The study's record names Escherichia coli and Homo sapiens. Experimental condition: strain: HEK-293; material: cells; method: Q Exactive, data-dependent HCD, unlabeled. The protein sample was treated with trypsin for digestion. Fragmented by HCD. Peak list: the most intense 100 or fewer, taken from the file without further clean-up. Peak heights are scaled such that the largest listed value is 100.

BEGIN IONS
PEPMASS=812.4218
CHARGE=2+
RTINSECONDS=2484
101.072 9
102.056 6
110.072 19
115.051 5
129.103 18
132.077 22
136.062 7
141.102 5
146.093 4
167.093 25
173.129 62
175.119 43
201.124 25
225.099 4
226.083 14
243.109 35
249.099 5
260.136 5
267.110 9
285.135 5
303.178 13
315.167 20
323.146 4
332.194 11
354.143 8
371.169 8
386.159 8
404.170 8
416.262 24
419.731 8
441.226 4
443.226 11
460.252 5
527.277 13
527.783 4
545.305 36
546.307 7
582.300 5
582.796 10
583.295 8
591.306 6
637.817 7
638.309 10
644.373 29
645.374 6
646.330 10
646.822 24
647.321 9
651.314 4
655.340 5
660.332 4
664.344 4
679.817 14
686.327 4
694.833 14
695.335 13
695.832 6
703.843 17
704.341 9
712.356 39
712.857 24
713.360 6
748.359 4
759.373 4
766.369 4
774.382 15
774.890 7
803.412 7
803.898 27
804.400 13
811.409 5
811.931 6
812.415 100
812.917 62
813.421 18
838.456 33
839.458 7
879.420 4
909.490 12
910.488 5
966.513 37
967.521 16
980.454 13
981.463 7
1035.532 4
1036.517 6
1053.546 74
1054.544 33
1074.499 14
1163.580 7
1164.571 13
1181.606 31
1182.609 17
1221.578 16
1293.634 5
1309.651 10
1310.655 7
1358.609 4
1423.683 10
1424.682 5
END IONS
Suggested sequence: SINQQSGAH[+57.0215]VELQR
Confidence: probable, 90%
Error: +10.2 ppm
Explained intensity: 75%
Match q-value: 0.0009
Species: Homo sapiens
Observed mass: 1622.829 Da
Matched peaks:
175.119	y1
303.178	y2
416.262	y3
545.305	y4
644.373	y5
838.456	y6
909.490	y7
966.513	y8
1053.546	y9
527.277	y9^2
1181.606	y10
591.306	y10^2
1309.651	y11
655.340	y11^2
712.356	y12^2
201.124	b2
315.167	b3
443.226	b4
980.454	b9
1035.532	y9-H2O
1036.517	y9-NH3
1164.571	y10-NH3
582.300	y10-H2O^2
582.796	y10-NH3^2
646.330	y11-H2O^2
646.822	y11-NH3^2
703.843	y12-NH3^2
173.129	a2
803.412	prec-H2O^2
803.898	prec-NH3^2
812.415	prec^2
243.109	int NQ
323.146	int GAH[+57.0215]
371.169	int NQQ
101.072	imm Q
102.056	imm E
110.072	imm H
527.783	y9^2 13C
546.307	y4 13C
583.295	y10-NH3^2 13C
645.374	y5 13C
647.321	y11-NH3^2 13C
704.341	y12-NH3^2 13C
712.857	y12^2 13C
713.360	y12^2 13C2
804.400	prec-NH3^2 13C
812.917	prec^2 13C
813.421	prec^2 13C2
839.458	y6 13C
910.488	y7 13C
967.521	y8 13C
981.463	b9 13C
1054.544	y9 13C
1182.609	y10 13C
1310.655	y11 13C